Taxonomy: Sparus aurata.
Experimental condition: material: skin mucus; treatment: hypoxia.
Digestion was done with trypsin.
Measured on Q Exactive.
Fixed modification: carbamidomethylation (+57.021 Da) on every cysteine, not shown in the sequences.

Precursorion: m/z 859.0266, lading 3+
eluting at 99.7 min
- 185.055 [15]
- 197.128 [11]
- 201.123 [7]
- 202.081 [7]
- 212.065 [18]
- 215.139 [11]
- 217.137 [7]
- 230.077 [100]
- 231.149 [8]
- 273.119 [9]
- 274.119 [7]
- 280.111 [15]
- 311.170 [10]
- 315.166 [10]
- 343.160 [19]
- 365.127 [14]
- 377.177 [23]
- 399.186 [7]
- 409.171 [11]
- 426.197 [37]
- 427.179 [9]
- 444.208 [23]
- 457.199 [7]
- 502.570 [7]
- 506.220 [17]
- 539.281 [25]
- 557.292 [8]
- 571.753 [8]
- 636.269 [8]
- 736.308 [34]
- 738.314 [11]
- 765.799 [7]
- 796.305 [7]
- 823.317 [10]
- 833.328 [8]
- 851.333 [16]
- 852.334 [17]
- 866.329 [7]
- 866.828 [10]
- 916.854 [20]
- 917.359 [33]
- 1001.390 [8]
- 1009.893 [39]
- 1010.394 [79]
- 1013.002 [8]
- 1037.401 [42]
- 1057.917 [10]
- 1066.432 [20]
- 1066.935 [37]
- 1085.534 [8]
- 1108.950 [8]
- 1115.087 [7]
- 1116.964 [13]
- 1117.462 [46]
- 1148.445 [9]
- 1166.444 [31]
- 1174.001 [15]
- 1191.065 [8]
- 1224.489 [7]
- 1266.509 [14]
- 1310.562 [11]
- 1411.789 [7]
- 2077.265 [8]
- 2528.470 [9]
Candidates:
#1 DNLTLWTSDNQVEGEDTEESRD with a sodium ion in place of a proton (+21.982 Da) (unlocalised) (confidence 90%)
Observed mass: 2574.058 Da
Identified fragments:
m/z 230.08: b2
m/z 1010.39: y17++ isotope
m/z 1037.40: y9
m/z 1009.89: y17++
m/z 426.20: b4-H2O
m/z 1066.94: y18++ isotope
m/z 736.31: y6
m/z 917.36: y16++ isotope
m/z 1166.44: y10
m/z 539.28: b5-H2O
m/z 377.18: y3
m/z 444.21: b4
m/z 1066.43: y18++
m/z 916.85: y16++
m/z 343.16: b3
m/z 212.07: b2-H2O
m/z 506.22: y4
m/z 852.33: y7 isotope
m/z 851.33: y7
m/z 1116.96: y19++
m/z 215.14: int LT
m/z 1310.56: b11
m/z 197.13: int LT-H2O
m/z 866.83: y15++ isotope
m/z 315.17: a3
m/z 1057.92: y18-NH3++
m/z 427.18: b4-NH3
m/z 273.12: y2-NH3
m/z 833.33: y7-H2O
m/z 557.29: b5
m/z 202.08: a2
m/z 866.33: y15++